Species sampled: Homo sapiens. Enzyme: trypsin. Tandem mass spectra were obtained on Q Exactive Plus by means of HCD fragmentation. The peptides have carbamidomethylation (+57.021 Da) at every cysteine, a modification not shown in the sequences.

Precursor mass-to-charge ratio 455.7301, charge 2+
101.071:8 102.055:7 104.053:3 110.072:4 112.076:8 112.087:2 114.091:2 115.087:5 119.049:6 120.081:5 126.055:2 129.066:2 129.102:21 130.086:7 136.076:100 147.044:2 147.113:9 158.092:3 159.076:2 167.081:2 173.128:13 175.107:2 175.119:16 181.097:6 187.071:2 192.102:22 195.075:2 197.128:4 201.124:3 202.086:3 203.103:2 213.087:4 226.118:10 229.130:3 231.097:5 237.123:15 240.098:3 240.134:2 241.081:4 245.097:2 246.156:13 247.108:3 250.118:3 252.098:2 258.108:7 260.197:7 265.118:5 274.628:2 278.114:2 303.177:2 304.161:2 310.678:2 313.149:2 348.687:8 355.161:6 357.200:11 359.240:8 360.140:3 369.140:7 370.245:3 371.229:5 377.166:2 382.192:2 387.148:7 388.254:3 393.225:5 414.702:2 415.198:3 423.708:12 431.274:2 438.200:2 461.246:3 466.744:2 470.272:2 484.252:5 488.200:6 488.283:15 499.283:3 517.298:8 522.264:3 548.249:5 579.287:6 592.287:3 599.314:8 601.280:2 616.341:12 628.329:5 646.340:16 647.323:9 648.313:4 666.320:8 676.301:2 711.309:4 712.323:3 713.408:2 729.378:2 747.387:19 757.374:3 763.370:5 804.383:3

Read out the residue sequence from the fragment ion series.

The precursor ion (m/z 455.7301, charge 2+) has a neutral mass of 909.446 Da.

We read the y series from the C-terminus, starting from water plus a proton (19.018):
y1 147.113: +128.095 = K
y2 260.197: +113.084 = L/I
y3 388.254: +128.057 = Q
y4 517.298: +129.044 = E
y5 646.340: +129.042 = E
y6 747.387: +101.047 = T
Last y ion to MH+: 163.07 = Y

The matching peptide is YTEEQIK; 909.444 Da is its calculated mass. The ladders do not distinguish L from I.

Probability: 0.99
Peak labels: {"y1": 147.113, "y2": 260.197, "y3": 388.254, "y4": 517.298, "y5": 646.340, "y6": 747.387, "b2": 265.118, "y1-H2O": 129.102, "y1-NH3": 130.086, "y3-H2O": 370.245, "y3-NH3": 371.229, "y4-H2O": 499.283, "y5-H2O": 628.329, "y6-H2O": 729.378, "b2-H2O": 247.108, "a2": 237.123, "int. TEE": 360.140, "int. EEQ-H2O": 369.140, "int. EEQ": 387.148, "int. TEEQ": 488.200, "imm. Q": 101.071, "imm. E": 102.055, "imm. Y": 136.076}